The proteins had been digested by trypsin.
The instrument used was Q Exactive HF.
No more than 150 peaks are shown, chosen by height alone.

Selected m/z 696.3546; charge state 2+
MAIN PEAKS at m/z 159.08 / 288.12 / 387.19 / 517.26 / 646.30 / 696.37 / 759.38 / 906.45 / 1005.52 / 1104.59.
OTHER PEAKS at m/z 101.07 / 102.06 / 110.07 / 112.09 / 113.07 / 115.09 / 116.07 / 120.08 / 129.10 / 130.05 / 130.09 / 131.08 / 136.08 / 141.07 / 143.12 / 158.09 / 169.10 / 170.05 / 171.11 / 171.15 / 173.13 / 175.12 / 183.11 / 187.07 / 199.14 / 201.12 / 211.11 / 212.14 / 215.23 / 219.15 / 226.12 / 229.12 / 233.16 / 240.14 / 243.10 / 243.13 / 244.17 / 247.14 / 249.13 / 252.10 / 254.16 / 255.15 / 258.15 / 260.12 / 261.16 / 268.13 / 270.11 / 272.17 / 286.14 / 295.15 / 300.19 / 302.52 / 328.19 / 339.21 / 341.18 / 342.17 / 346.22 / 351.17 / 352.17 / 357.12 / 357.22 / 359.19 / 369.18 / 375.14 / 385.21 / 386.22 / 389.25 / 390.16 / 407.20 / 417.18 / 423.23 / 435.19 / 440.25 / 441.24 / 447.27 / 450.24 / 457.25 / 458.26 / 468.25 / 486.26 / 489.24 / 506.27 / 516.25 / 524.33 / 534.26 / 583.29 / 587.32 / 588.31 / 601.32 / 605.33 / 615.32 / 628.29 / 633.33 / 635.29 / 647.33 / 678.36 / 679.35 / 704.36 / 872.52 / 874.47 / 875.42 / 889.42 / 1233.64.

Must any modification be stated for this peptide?
None.

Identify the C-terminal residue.
Arginine, symbol R.

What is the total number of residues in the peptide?
It contains 12 residues.

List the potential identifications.
TGEVVFIEMNPR (firm)

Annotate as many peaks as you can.
  175.12 y1
  272.17 y2
  386.22 y3
  517.26 y4
  646.30 y5
  759.38 y6
  906.45 y7
  1005.52 y8
  1104.59 y9
  1233.64 y10
  159.08 b2
  288.12 b3
  387.19 b4
  486.26 b5
  633.33 b6
  158.09 y1-NH3
  254.16 y2-H2O
  255.15 y2-NH3
  628.29 y5-H2O
  889.42 y7-NH3
  141.07 b2-H2O
  270.11 b3-H2O
  369.18 b4-H2O
  468.25 b5-H2O
  615.32 b6-H2O
  131.08 a2
  260.12 a3
  359.19 a4
  458.26 a5
  605.33 a6
  171.15 internal VV-CO
  187.07 internal GE
  199.14 internal VV
  201.12 internal EV-CO
  211.11 internal EV-H2O
  219.15 internal VF-CO
  229.12 internal EV
  233.16 internal FI-CO
  243.13 internal IE
  247.14 internal VF
  261.16 internal FI
  268.13 internal GEV-H2O
  286.14 internal GEV
  328.19 internal EVV
  346.22 internal VVF
  357.12 internal EMN-H2O
  375.14 internal EMN
  385.21 internal GEVV
  102.06 immonium E
  112.09 immonium R-NH3
  120.08 immonium F

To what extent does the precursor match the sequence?
Calculated m/z 696.3530 implies an error of +2.3 ppm.

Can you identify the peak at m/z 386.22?
The ion observed at m/z 386.22 is y3. It represents the last 3 residues (NPR), charge 1+.